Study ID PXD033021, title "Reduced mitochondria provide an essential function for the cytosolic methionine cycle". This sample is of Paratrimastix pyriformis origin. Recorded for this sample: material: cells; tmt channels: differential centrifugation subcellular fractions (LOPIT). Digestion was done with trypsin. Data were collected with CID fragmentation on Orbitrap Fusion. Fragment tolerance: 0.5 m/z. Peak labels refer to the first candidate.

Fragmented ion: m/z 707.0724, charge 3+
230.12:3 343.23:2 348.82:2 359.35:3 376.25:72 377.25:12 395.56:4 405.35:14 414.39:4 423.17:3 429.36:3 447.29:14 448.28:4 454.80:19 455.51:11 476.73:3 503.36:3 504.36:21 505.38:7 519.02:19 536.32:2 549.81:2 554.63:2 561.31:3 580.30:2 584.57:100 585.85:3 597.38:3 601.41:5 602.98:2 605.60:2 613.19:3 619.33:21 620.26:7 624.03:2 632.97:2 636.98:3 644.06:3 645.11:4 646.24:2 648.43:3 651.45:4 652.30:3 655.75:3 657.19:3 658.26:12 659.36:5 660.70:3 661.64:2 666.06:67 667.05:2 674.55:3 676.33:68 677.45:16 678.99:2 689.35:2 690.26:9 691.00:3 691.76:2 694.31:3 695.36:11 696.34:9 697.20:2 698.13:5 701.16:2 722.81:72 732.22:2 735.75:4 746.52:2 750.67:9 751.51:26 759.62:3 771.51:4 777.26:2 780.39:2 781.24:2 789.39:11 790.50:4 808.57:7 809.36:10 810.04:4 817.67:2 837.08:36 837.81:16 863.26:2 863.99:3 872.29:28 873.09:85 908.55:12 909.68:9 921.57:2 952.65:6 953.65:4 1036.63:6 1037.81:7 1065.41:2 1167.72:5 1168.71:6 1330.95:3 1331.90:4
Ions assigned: 376.25 y1, 447.29 y2, 504.36 y3, 619.33 y4, 676.33 y5, 789.39 y6, 952.65 y7, 343.23 b1, 414.39 b2, 809.36 b6, 405.35 b6²⁺, 908.55 b7, 454.80 b7²⁺, 1036.63 b8, 519.02 b8²⁺, 1167.72 b9, 584.57 b9²⁺, 666.06 b10²⁺, 722.81 b11²⁺, 750.67 b12²⁺, 837.08 b14²⁺, 872.29 b15²⁺, 658.26 y5-H2O, 377.25 y1 iso1, 448.28 y2 iso1, 505.38 y3 iso1, 620.26 y4 iso1, 677.45 y5 iso1, 790.50 y6 iso1, 953.65 y7 iso1
Candidates:
- (tmt)-LAGPQLVQMYIGDGAK(tmt)	99%
Mods: a TMT 6/10/11-plex tag on the N-terminus and a TMT 6/10/11-plex tag on K16; Molecular formula: C90[13C]8H161N21[15N]2O26S; Precursor error: +1.9 ppm; Cleavages seen: 12 of 15; From protein: 26S proteasome regulatory subunit 6A (PAPYR_2839, A0ABQ8USB8); Position in protein: 233-248; Protein's organism: Paratrimastix pyriformis; Observed mass: 2118.195 Da